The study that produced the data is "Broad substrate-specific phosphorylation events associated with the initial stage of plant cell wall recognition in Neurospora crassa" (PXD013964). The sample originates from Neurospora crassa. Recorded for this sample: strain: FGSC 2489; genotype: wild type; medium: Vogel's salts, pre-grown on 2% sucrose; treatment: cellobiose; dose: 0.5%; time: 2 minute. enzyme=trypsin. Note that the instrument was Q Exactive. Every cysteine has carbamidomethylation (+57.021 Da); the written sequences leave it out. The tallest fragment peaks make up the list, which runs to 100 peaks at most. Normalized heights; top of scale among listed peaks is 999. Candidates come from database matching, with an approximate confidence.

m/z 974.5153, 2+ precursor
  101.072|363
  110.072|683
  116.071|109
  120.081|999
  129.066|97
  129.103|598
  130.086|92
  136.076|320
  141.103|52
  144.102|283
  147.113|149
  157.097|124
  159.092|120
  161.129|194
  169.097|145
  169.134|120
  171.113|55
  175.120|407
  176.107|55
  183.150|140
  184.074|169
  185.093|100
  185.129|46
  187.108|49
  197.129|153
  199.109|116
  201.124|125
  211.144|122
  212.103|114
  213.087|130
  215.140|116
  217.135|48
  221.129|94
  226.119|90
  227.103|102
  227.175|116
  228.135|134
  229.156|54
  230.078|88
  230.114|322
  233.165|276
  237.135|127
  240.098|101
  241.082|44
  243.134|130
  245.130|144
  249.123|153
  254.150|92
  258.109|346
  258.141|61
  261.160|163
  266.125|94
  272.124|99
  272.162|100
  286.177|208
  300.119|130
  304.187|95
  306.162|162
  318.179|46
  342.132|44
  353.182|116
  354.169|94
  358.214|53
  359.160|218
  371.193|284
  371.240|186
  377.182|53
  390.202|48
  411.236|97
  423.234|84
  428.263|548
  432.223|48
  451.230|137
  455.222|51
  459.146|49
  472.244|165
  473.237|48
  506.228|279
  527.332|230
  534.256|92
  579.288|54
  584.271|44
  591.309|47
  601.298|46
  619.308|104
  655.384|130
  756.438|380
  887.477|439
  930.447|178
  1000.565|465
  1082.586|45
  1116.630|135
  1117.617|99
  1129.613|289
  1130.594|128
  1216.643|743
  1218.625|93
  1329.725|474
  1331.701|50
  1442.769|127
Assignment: FTQELLSELMTQVGPVR [secure]
Chemical formula: C86H142N22O27S; Calculated monoisotopic mass: 1947.0135 Da; Backbone bonds with an ion: 14 of 16; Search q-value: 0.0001; Protein match: Splicing factor 3b subunit 4 (NCU04182, V5IMS1); Position in protein: 22-38; Measured neutral mass: 1947.016 Da; Order not shown by the fragments: F1-T2, P15-V16
Peak annotations: y1 at 175.120, y3 at 371.240, y4 at 428.263, y5 at 527.332, y6 at 655.384, y7 at 756.438, y8 at 887.477, y9 at 1000.565, y10 at 1129.613, y11 at 1216.643, y12 at 1329.725, b2 at 249.123, b3 at 377.182, b4 at 506.228, b5 at 619.308, y4-NH3 at 411.236, b5-H2O at 601.298, b8-H2O at 930.447, a2 at 221.129, VGP internal at 254.150, QEL-H2O internal at 353.182, TQE internal at 359.160, QEL internal at 371.193, TQEL internal at 472.244, imm. Q at 101.072, imm. F at 120.081